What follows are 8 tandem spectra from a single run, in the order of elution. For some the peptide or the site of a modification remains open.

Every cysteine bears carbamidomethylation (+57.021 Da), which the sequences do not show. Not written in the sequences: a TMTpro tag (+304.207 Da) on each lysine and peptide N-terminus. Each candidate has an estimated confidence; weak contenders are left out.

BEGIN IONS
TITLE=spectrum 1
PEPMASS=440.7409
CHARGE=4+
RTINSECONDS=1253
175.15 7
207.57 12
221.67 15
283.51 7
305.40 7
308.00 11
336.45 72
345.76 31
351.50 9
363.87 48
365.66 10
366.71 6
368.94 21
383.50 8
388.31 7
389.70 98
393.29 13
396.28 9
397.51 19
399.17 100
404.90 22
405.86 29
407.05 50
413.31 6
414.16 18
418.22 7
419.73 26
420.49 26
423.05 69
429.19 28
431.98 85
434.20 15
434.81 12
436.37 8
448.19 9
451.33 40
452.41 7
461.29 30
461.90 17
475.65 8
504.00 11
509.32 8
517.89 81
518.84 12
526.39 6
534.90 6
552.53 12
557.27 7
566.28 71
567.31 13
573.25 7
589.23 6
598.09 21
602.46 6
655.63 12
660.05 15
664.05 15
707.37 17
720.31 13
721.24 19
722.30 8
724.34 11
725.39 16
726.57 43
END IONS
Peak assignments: y1 +K = 451.33, y2 +D = 566.28, y3 +C = 726.57, y3²⁺ = 363.87, y4²⁺ +I = 420.49, y7²⁺ +VHQ = 602.46, y8²⁺ +D = 660.05, b1²⁺ +H = 221.67, b2 +D = 557.27, b4²⁺ +VH = 397.51, b5²⁺ +Q = 461.29, b6²⁺ +I = 517.89, b6³⁺ = 345.76, b7²⁺ +C = 598.09, b7³⁺ = 399.17, b8²⁺ +D = 655.63, b4-H2O²⁺ = 388.31, precursor-H2O⁴⁺ = 436.37, y1 13C = 452.41, y2 13C = 567.31
Peptide call: HDVHQICDK (prob. 99%)
Modifications: only the fixed ones

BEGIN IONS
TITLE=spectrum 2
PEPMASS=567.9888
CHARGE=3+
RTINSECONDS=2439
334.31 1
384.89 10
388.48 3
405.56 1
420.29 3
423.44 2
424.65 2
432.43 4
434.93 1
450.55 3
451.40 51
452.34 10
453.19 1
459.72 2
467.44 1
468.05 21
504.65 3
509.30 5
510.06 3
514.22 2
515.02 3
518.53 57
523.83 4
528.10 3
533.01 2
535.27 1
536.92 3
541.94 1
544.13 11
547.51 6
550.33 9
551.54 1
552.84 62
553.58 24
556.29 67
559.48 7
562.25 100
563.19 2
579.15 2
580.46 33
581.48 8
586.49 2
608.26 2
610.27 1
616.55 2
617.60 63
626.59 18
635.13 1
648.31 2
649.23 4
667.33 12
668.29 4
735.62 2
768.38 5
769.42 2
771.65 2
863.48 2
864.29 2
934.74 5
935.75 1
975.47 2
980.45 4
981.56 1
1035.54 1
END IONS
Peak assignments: y1 +K = 451.40, y2 +E = 580.46, y3 +S = 667.33, y4 +T = 768.38, y4²⁺ = 384.89, y5²⁺ +A = 420.29, y7²⁺ +SQ = 528.10, b5²⁺ = 432.43, b6 +A = 934.74, b6²⁺ = 468.05, b7²⁺ +T = 518.53, b9²⁺ +SE = 626.59, b5-H2O²⁺ = 423.44, b7-H2O²⁺ = 509.30, b8-H2O²⁺ = 552.84, b9-H2O²⁺ = 617.60, y1 13C = 452.34, y2 13C = 581.48, y3 13C = 668.29, y4 13C = 769.42, b6 13C = 935.75
Peptide call: ETISQATSEK (prob. 99%)
Modifications: only the fixed ones

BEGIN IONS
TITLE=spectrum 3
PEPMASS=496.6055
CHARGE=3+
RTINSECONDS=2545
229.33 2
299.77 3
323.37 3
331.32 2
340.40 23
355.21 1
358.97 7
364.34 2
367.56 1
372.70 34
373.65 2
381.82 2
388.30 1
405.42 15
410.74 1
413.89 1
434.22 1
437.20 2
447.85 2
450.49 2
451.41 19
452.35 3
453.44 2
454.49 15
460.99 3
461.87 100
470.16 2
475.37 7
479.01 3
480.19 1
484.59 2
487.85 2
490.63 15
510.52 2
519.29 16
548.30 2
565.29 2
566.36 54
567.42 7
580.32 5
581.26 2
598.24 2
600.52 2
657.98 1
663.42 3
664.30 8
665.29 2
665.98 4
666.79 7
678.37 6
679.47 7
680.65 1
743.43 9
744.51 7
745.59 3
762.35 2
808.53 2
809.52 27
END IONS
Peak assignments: y1 +K = 451.41, y2 +D = 566.36, y3 +I = 679.47, b4 = 678.37, b5 +M = 809.52, b5²⁺ = 405.42, b6²⁺ +I = 461.87, b7²⁺ +D = 519.29, precursor-H2O³⁺ = 490.63, y1 13C = 452.35, y2 13C = 567.42, y3 13C = 680.65
Peptide call: DNSGMIDK (prob. 98%)
Modifications: only the fixed ones

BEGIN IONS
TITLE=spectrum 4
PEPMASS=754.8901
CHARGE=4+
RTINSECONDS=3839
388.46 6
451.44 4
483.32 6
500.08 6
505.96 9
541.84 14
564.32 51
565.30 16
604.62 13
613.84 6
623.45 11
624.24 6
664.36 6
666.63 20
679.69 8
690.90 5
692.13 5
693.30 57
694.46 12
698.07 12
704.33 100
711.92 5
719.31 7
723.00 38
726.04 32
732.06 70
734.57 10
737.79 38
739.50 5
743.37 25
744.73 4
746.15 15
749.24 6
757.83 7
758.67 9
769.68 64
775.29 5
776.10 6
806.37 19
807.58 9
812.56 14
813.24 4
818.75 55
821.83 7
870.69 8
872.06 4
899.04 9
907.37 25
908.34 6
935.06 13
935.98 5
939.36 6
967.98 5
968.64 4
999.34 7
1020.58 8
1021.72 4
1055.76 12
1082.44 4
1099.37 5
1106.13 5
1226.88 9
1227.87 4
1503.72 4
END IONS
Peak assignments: y4 = 564.32, y5 +E = 693.30, y6 +L = 806.37, y7 +T = 907.37, y8 +L = 1020.58, y13²⁺ = 967.98, y17³⁺ = 813.24, b6 = 1082.44, b6²⁺ = 541.84, b7²⁺ +K = 757.83, b9²⁺ +PQ = 870.69, b10²⁺ +E = 935.06, b12²⁺ +QL = 1055.76, b13²⁺ +T = 1106.13, b15²⁺ +LE = 1226.88, y12-NH3²⁺ or y12-H2O²⁺ = 743.37, y4 13C = 565.30, y5 13C = 694.46, y7 13C = 908.34, y8 13C = 1021.72
Peptide call: M[Oxidation]QQENMKPQEQLTLEPYER (prob. 70%); alternatively MQQENM[Oxidation]KPQEQLTLEPYER (prob. 25%)

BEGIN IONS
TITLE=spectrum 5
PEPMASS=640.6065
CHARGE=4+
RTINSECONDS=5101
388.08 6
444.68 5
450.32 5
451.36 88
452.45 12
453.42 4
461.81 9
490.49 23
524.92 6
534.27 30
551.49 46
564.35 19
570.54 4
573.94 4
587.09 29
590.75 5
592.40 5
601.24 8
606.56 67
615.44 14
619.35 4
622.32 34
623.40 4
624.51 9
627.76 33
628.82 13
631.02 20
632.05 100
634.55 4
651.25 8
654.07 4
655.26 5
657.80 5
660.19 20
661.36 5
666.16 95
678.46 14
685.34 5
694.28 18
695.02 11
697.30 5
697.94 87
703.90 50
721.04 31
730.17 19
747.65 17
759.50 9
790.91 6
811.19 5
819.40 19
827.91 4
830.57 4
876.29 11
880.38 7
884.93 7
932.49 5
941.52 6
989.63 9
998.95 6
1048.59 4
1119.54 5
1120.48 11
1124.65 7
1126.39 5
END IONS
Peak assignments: y1 +K = 451.36, y2 +I = 564.35, y3 +N = 678.46, y7²⁺ = 551.49, y8²⁺ +A = 587.09, y10²⁺ +GT = 666.16, y11²⁺ +Y = 747.65, y12²⁺ +S = 790.91, b3 +TGA = 534.27, b5 +PQ = 759.50, b6²⁺ +Y = 461.81, b7²⁺ +G = 490.49, b9²⁺ +SY = 615.44, b11²⁺ +GT = 694.28, b12²⁺ +A = 730.17, b14²⁺ +PV = 827.91, b15²⁺ +N = 884.93, b16²⁺ +L = 941.52, b8-H2O = 1048.59, b9-H2O²⁺ = 606.56, b12-H2O²⁺ = 721.04, b17-H2O²⁺ = 989.63, y1 13C = 452.45
Peptide call: TGAPQYGSYGTAPVNLNIK (prob. 99%)
Modifications: only the fixed ones

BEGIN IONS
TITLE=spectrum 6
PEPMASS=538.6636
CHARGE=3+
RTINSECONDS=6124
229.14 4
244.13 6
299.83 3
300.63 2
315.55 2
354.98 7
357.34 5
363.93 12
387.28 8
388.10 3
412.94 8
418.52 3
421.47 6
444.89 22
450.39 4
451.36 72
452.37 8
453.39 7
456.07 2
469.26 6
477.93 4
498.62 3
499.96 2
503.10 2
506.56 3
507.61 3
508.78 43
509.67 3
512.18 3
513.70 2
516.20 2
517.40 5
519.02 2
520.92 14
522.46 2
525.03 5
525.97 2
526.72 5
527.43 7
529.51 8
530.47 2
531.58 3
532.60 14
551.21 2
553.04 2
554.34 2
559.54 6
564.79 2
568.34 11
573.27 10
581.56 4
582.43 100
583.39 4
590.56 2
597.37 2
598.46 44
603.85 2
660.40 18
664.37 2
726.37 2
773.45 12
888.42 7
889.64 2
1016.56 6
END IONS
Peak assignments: y1 +K = 451.36, y2 +F = 598.46, y3 +Q = 726.37, y3²⁺ = 363.93, y5²⁺ +LD = 477.93, b3 +ILE = 660.40, b4 +L = 773.45, b4²⁺ = 387.28, b5 +D = 888.42, b5²⁺ = 444.89, b6 +Q = 1016.56, b6²⁺ = 508.78, b7²⁺ +F = 582.43, b7-H2O²⁺ = 573.27, precursor-H2O³⁺ = 532.60, y1 13C = 452.37
Peptide call: ILELDQFK (prob. 99%)
Modifications: only the fixed ones

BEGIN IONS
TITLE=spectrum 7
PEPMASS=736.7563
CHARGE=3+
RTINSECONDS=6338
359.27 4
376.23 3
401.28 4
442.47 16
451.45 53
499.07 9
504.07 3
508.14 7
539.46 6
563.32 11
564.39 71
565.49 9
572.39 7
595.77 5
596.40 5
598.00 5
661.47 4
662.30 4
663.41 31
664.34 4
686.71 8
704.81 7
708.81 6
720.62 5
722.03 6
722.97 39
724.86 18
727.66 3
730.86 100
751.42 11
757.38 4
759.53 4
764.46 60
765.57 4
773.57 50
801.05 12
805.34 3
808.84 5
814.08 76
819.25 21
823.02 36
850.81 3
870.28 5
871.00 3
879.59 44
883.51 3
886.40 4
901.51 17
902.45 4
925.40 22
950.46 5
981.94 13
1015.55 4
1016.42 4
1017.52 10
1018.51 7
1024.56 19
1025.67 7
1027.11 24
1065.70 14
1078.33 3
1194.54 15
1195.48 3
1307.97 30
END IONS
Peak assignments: y2 +LK = 564.39, y3 +V = 663.41, y4 +T = 764.46, y5 +H = 901.51, y7²⁺ +EI = 572.39, b6 = 950.46, b8 +DE = 1194.54, b10²⁺ +IH = 722.97, b11²⁺ +T = 773.57, b12²⁺ +V = 823.02, b13²⁺ +L = 879.59, y5-H2O = 883.51, y7-H2O²⁺ = 563.32, b12-H2O²⁺ = 814.08, y1 or y5²⁺ = 451.45, precursor-H2O³⁺ = 730.86, y2 13C = 565.49, y3 13C = 664.34, y4 13C = 765.57, y5 13C = 902.45, b8 13C = 1195.48
Peptide call: NLSTVMDEIHTVLK (prob. 99%)
Modifications: only the fixed ones

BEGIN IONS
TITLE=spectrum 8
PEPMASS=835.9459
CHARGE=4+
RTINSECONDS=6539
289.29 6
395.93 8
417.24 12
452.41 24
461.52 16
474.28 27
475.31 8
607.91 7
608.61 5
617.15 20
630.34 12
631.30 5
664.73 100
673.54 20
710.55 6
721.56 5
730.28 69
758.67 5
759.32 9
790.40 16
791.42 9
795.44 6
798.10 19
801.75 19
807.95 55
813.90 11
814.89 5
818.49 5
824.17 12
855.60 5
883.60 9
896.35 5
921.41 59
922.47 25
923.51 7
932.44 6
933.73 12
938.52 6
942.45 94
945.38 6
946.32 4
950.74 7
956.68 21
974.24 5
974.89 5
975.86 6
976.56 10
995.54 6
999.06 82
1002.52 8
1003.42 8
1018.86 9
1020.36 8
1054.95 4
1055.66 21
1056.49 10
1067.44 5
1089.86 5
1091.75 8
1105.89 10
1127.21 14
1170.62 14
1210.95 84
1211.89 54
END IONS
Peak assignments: y3 +GGR = 289.29, y5 +GA = 417.24, y6 +G = 474.28, y8 +GV = 630.34, y9 +E = 759.32, y11 +GE = 945.38, y12 +G = 1002.52, y24²⁺ = 942.45, y27²⁺ +TLL = 1105.89, y29²⁺ +PL = 1210.95, b4 = 721.56, b6 +SI = 921.41, b6²⁺ = 461.52, b10²⁺ = 673.54, b23²⁺ = 1170.62, b5-H2O = 790.40, y6 13C = 475.31, y8 13C = 631.30, b5-H2O 13C = 791.42, b6 13C = 922.47, y11 13C = 946.32
Peptide call: SSLESIPLTLLPAAAAAGAAAASGGEEGVGGAGGR (prob. 90%)
Modifications: only the fixed ones

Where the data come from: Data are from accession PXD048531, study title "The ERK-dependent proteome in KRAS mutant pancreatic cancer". Sample organism: Homo sapiens. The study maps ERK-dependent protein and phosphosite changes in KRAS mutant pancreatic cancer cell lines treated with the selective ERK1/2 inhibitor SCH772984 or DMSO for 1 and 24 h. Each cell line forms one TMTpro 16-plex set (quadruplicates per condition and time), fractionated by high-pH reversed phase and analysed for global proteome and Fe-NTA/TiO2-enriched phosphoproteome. Proteins were cut into peptides with trypsin. Recorded with CID fragmentation (instrument: Orbitrap Fusion Lumos). Fragment masses are of low resolution, good to about 0.5 m/z.